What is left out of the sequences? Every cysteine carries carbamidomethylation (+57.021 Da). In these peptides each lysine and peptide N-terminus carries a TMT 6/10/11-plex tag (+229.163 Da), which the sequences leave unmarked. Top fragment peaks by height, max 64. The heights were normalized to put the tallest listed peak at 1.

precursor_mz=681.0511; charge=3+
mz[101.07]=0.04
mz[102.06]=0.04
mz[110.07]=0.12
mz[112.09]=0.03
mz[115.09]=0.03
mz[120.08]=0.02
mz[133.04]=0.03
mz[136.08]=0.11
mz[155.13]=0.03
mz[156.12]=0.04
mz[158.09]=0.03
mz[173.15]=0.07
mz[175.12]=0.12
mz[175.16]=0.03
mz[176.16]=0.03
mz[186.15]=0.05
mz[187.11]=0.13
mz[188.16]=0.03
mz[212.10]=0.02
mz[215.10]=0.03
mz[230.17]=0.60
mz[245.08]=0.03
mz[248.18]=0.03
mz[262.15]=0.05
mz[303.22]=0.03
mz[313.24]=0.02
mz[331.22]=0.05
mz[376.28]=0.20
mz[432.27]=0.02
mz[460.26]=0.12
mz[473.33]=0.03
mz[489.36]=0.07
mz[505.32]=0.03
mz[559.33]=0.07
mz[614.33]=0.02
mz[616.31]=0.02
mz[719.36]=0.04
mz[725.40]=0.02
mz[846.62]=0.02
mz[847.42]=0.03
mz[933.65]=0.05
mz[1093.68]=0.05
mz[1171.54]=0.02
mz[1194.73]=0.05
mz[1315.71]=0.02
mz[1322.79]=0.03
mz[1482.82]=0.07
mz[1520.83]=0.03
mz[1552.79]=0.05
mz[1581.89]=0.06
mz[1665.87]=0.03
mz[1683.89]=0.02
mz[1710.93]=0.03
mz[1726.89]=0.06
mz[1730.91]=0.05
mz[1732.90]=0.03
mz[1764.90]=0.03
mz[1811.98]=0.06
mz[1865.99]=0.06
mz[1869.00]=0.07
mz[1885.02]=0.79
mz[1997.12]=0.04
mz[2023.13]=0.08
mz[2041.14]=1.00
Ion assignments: {"376.28": "y1 +K", "489.36": "y2 +L", "846.62": "y3 +K", "933.65": "y4 +S", "1093.68": "y5 +C", "1194.73": "y6 +T", "1322.79": "y7 +Q", "1482.82": "y8 +C", "1581.89": "y9 +V", "1710.93": "y10 +E", "331.22": "b1 +T", "460.26": "b2 +E", "559.33": "b3 +V", "719.36": "b4 +C", "847.42": "b5 +Q", "1552.79": "b9", "1665.87": "b10 +L", "303.22": "a1", "432.27": "a2", "2041.14": "p", "101.07": "imm Q", "102.06": "imm E", "133.04": "imm C(cam)", "230.17": "cleaved tag"}
Top hit: TEVCQTCSKLK [99%]
Error: -0.1 ppm; Matched intensity: 52%; Residues whose order the peaks leave open: none

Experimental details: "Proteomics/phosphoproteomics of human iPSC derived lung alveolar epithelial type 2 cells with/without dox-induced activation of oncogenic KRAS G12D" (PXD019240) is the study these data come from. Species sampled: Homo sapiens. Sample details: strain: iPSC line with NKX2-1 GFP and SFTPC tdTomato reporters; material: iPSC-derived alveolar epithelial type 2 cells; genotype: doxycycline-inducible KRAS G12D in AAVS1; extract: whole proteome; tmt mix: doxycycline vs vehicle. Protein cleavage by trypsin. Acquisition was done on Q Exactive HF-X. Multiply charged fragments may be listed at their singly charged m/z, since the data were charge-deconvoluted.